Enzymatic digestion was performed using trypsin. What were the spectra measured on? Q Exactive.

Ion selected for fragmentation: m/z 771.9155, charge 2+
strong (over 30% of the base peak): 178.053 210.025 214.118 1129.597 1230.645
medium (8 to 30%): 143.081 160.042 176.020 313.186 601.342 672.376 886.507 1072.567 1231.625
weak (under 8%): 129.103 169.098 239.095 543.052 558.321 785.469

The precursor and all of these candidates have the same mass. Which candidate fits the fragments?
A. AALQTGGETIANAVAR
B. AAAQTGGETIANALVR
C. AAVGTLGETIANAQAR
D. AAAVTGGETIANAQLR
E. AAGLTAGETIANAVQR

D

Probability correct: 0.99
Labelled peaks: 143.081 [b2]; 214.118 [b3]; 313.186 [b4]; 601.342 [y5]; 672.376 [y6]; 785.469 [y7]; 886.507 [y8]; 1072.567 [y10]; 1129.597 [y11]; 1230.645 [y12]